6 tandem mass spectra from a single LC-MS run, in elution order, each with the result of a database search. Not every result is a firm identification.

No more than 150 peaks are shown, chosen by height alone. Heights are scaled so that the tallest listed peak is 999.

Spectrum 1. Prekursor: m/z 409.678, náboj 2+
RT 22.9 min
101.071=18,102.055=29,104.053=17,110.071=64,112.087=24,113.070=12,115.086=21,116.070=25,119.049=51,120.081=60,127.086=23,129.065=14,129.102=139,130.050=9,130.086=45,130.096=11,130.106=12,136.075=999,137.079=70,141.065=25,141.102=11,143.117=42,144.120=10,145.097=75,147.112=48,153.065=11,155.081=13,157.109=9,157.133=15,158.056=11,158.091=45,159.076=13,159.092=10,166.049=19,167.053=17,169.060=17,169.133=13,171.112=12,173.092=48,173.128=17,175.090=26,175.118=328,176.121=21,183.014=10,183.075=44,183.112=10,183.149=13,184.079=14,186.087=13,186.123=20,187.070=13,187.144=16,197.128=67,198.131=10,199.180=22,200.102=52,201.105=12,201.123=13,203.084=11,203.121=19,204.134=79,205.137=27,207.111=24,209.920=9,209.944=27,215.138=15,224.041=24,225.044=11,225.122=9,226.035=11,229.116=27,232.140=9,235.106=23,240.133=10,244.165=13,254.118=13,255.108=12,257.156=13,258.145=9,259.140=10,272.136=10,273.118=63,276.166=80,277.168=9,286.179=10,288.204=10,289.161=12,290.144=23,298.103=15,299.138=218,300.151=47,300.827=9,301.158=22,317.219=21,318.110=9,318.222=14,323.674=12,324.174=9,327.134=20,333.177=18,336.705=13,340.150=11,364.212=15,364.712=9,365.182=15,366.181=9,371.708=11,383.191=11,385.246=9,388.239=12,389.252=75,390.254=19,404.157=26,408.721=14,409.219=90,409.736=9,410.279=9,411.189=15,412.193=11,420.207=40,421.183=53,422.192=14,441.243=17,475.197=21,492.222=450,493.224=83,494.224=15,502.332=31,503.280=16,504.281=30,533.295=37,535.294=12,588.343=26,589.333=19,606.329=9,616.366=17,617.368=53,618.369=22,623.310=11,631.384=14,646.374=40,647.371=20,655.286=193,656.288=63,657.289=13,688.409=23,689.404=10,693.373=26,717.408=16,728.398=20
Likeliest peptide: no confident match

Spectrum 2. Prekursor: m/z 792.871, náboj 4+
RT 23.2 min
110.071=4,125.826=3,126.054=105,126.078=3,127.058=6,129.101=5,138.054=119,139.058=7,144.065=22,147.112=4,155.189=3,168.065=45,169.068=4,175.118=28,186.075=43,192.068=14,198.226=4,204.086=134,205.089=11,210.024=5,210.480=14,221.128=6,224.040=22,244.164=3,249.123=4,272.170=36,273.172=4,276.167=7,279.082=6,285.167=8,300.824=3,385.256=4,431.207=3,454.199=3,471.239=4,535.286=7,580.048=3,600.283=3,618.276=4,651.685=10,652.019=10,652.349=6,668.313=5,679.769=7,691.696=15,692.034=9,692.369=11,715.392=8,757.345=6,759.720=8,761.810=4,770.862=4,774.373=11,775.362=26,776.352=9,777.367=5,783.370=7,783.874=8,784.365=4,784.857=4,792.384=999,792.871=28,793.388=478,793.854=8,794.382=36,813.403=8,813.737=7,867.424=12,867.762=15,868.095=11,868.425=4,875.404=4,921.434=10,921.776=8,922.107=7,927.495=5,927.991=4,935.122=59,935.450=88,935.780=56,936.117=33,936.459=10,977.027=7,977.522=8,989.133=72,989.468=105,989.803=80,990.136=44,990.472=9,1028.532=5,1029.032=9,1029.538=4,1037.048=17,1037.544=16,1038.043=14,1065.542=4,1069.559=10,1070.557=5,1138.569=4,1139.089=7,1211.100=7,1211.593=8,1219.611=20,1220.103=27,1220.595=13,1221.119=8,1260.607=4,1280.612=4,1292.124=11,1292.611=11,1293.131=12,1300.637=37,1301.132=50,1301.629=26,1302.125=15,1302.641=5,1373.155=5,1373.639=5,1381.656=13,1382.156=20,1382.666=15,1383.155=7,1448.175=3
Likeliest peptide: no reliable match

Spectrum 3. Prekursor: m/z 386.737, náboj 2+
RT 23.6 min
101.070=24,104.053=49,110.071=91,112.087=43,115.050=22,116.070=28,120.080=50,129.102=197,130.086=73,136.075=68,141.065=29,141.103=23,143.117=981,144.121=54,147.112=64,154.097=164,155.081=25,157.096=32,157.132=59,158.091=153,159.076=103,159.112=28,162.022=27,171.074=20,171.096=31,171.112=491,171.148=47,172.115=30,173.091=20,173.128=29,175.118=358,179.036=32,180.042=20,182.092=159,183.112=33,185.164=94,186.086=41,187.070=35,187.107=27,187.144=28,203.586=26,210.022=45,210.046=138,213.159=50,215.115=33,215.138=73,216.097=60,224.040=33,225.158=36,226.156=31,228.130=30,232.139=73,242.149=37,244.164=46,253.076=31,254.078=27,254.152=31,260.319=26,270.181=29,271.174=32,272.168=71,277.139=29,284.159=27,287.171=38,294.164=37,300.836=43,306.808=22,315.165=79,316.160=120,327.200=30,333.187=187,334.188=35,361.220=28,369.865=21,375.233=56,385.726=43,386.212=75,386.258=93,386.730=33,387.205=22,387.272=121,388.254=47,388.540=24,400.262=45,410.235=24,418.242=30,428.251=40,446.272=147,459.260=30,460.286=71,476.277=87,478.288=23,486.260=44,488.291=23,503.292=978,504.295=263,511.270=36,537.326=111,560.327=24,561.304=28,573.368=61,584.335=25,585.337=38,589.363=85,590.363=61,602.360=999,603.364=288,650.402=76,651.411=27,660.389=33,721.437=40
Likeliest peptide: AVVGITGR
How sure: 0.95
PTMs: none; Theoretical neutral mass: 771.4603 Da; Share of listed intensity explained: 60%; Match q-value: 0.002
What each peak is: 112.087: Imm-R-NH3, 129.102: int VG-CO, 141.065: int TG-H2O, 143.117: a2+, 144.121: a2+ 13C, 157.096: int VG, 158.091: y1-NH3+, 159.076: int TG, 171.112: b2+, 172.115: b2+ 13C, 175.118: y1+, 187.144: int IT-CO, 215.115: y2-NH3+, 215.138: int IT, 232.139: y2+, 270.181: b3+, 316.160: y3-NH3+, 327.200: b4+, 333.187: y3+, 334.188: y3+ 13C, 446.272: y4+, 486.260: y5-NH3+, 503.292: y5+, 504.295: y5+ 13C, 585.337: y6-NH3+, 602.360: y6+, 603.364: y6+ 13C

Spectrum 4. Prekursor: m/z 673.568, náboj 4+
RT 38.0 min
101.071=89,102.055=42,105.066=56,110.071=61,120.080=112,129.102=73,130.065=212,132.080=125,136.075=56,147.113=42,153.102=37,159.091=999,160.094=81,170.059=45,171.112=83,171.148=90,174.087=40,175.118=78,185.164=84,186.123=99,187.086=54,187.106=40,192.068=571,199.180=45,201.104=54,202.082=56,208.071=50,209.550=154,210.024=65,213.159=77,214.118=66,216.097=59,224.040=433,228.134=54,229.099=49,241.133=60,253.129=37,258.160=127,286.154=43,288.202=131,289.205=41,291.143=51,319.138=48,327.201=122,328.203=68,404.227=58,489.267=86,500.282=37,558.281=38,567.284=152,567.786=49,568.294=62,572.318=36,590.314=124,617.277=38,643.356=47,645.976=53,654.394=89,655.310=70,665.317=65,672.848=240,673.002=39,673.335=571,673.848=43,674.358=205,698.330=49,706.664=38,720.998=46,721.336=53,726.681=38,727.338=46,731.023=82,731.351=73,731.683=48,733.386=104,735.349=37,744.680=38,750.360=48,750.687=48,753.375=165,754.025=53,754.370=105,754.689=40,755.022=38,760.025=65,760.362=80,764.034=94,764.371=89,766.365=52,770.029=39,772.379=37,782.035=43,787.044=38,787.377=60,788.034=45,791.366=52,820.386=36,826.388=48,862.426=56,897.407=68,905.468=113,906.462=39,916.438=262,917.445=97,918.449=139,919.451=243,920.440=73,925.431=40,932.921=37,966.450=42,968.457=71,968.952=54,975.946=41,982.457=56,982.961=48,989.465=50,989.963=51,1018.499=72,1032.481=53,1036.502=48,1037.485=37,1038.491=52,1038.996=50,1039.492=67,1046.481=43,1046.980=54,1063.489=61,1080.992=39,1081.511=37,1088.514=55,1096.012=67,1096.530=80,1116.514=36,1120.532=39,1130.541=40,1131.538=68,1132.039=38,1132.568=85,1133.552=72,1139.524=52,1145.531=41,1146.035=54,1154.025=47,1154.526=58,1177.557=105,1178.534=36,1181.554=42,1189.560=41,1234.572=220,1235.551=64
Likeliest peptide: unidentified

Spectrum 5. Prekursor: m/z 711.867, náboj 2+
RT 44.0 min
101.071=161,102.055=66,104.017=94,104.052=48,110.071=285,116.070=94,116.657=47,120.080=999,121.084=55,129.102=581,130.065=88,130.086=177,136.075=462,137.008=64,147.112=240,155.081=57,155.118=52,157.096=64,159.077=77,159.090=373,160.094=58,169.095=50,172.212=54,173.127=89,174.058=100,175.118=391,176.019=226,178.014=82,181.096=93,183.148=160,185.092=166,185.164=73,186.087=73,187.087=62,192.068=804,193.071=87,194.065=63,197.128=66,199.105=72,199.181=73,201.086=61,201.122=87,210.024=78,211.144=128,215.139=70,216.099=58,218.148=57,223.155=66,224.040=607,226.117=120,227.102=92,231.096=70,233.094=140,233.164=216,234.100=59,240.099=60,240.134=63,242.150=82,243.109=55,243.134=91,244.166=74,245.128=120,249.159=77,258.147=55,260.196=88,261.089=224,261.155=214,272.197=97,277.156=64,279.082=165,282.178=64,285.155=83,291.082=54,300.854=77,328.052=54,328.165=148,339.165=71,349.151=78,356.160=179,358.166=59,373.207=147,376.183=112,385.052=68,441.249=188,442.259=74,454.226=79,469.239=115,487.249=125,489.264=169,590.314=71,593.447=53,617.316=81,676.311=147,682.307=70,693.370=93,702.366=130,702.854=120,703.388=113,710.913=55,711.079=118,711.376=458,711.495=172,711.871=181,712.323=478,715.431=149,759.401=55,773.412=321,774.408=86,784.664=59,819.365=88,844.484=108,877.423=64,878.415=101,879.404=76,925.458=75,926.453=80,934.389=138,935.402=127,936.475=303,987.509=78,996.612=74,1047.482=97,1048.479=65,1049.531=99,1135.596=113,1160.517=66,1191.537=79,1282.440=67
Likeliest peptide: EPFLYGQVLDNK
How sure: 0.95
PTMs: none; Theoretical neutral mass: 1421.7191 Da; Share of listed intensity explained: 28%; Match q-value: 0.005
What each peak is: 101.071: Imm-Q, 102.055: a1+, 120.080: Imm-F, 121.084: Imm-F 13C, 129.102: y1-H2O+, 130.086: y1-NH3+, 136.075: Imm-Y, 147.112: y1+, 199.105: a2+, 227.102: b2+, 261.155: y2+, 285.155: int GQV, 349.151: int YGQ, 356.160: b3-H2O+, 376.183: y3+, 469.239: b4-H2O+, 487.249: b4+, 489.264: y4+, 702.854: p-H2O++, 773.412: y7+, 774.408: y7+ 13C, 936.475: y8+

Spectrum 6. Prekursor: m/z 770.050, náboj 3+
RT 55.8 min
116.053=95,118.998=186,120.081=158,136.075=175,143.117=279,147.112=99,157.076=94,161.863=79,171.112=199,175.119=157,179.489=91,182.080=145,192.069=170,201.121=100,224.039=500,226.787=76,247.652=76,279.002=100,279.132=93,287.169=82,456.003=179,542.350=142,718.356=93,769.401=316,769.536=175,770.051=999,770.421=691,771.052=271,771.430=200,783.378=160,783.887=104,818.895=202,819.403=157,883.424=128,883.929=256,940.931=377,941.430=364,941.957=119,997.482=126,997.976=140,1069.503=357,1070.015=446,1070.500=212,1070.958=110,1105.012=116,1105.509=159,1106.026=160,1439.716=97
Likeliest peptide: VAGSLDEAMAALNEDREFLTR
How sure: 0.90
PTMs: none; Theoretical neutral mass: 2307.1165 Da; Share of listed intensity explained: 36%; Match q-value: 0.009
What each peak is: 120.081: Imm-F, 143.117: a2+, 171.112: b2+, 175.119: y1+, 201.121: int SL, 783.378: y13++, 783.887: y13++ 13C, 818.895: y14++, 819.403: y14++ 13C, 883.424: y15++, 883.929: y15++ 13C, 940.931: y16++, 941.430: y16++ 13C, 997.482: y17++, 997.976: y17++ 13C, 1069.503: y19++, 1105.012: y20++, 1105.509: y20++ 13C

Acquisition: Proteolytic enzyme: trypsin. Run on Q Exactive HF.